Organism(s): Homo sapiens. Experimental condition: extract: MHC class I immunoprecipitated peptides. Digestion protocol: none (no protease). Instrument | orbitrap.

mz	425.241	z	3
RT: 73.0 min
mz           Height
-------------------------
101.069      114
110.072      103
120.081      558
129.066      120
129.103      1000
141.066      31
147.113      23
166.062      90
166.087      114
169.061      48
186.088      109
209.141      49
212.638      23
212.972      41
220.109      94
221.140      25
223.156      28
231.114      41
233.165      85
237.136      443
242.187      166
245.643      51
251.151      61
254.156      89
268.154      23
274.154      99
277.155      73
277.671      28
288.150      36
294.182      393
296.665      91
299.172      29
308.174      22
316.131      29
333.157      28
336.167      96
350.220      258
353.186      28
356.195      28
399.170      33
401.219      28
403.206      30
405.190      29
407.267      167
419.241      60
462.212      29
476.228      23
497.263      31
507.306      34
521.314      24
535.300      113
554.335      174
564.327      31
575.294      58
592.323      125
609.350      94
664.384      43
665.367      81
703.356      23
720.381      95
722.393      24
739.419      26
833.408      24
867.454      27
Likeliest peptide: VHLGQGQFLKF, confident, 99%
Modified residues: none
Elemental formula: C61H92N16O14
Theoretical neutral mass: 1272.6979 Da
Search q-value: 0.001
Protein match: Nestin (NES, P48681)
Position in protein: 1596-1606
Precursor neutral mass: 1272.701 Da
Identified fragments: 166.087 (y1), 294.182 (y2), 407.267 (y3), 554.335 (y4), 277.671 (y4^2+), 739.419 (y6), 237.136 (b2), 350.220 (b3), 535.300 (b5), 268.154 (b5^2+), 592.323 (b6), 296.665 (b6^2+), 720.381 (b7), 867.454 (b8), 277.155 (y2-17), 665.367 (y5-17), 722.393 (y6-17), 575.294 (b6-17), 288.150 (b6-17^2+), 703.356 (b7-17), 209.141 (a2), 507.306 (a5), 564.327 (a6), 419.241 (precursor-18^3+), 186.088 (int GQ), 223.156 (int HL-28), 242.187 (int LK), 251.151 (int HL), 299.172 (int LGQ), 308.174 (int HLG), 333.157 (int GQF), 356.195 (int LGQG), 110.072 (imm H), 120.081 (imm F)